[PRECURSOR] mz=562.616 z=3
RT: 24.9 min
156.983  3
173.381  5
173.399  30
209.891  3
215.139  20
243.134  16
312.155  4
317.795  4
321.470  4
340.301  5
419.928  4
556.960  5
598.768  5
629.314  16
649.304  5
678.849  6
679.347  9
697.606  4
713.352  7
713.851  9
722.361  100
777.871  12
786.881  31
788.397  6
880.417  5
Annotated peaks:
m/z 629.314: y10^2
m/z 678.849: y11^2 +V
m/z 722.361: y12^2 +S
m/z 786.881: y13^2 +E
m/z 243.134: b2 +LE
m/z 713.352: y12-H2O^2
m/z 713.851: y12-NH3^2
m/z 777.871: y13-H2O^2
m/z 312.155: b3-H2O
m/z 215.139: a2
m/z 679.347: y11^2 iso1
Matches:
#1 LESVETISREEHEK: 90%
Modifications: none; Molecular formula: C70H116N20O28; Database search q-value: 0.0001; Protein's organism: Ferrimicrobium acidiphilum; Neutral mass: 1684.826 Da

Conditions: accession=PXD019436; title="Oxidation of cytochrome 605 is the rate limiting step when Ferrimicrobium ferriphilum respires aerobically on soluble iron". The analysed material came from Ferrimicrobium acidiphilum DSM 19497. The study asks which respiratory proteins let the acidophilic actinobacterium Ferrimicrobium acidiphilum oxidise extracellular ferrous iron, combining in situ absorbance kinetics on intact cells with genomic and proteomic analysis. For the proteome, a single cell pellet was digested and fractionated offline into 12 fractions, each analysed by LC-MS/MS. The sample: run type: fraction series; strain: DSM 19497; material: cells; fraction: basic reverse phase fraction 02. Peptides were generated by digestion with trypsin. The instrument was Orbitrap Fusion, and the fragmentation method was HCD.